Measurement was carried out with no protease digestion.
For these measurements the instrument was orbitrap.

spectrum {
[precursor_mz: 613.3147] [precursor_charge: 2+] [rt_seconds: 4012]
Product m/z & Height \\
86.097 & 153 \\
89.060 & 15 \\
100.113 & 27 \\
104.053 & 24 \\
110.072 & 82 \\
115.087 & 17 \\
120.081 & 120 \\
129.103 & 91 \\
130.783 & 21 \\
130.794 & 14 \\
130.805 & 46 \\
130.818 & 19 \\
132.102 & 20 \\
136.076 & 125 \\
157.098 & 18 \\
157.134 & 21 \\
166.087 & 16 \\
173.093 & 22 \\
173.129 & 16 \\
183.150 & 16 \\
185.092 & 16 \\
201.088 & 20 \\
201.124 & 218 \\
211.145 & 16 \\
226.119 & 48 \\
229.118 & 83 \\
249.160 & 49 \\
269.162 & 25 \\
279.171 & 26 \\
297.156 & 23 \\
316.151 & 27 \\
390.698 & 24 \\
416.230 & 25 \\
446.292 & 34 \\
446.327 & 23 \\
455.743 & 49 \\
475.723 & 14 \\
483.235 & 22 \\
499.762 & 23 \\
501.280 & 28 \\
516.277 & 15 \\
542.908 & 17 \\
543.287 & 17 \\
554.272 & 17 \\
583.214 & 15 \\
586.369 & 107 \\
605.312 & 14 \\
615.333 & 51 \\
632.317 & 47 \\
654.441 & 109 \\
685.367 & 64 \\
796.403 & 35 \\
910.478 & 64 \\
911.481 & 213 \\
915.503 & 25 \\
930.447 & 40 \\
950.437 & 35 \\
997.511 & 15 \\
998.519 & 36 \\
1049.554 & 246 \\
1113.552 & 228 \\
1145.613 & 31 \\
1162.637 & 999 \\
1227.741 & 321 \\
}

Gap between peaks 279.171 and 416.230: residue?
The separation is 137.059, consistent with histidine (H) at residue mass 137.059.

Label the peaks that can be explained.
y1 +L 132.102, y2 +F 279.171, y3 +H 416.230, y6 +APT 685.367, y8 +PQ 910.478, y8^2 455.743, y9 +S 997.511, b2 +DI 229.118, b3 +S 316.151, y7-NH3 796.403, a2 201.124, internal-PQA 297.156, internal-PTHF 483.235, internal-PQAPTH 632.317, imm(L/I) 86.097, imm(H) 110.072, imm(F) 120.081

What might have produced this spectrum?
DISPQAPTHFL (confident)

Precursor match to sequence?
Theory gives m/z 613.3142; the error is then +0.8 ppm.